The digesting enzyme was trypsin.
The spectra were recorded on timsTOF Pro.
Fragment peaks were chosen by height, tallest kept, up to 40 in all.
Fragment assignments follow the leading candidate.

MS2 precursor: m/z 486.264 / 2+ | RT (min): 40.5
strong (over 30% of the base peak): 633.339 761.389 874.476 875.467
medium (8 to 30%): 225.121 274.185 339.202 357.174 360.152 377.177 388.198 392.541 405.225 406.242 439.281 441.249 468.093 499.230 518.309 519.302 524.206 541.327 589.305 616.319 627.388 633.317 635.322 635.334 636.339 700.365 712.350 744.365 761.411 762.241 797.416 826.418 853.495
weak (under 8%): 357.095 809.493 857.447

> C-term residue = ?
That is arginine (R).

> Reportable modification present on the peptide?
No modifications to list.

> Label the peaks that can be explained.
y2 +VR 274.185, y3 +M 405.225, y4 +L 518.309, y5 +D 633.339, y6 +Q 761.389, y7 +L 874.476, b3 +PLQ 339.202, b7 797.416, y3-NH3 388.198, y5-NH3 616.319, y6-NH3 744.365, y7-NH3 857.447, LQD internal 357.174

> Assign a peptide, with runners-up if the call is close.
PLQDLMVR (firm, 99%)

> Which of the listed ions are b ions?
b3 and b7.

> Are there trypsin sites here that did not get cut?
It has none.

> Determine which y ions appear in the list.
y2, y3, y4, y5, y6 and y7.

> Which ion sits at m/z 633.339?
The ion y5 gives the peak at m/z 633.339; it corresponds to the last 5 residues (DLMVR), charge 1+.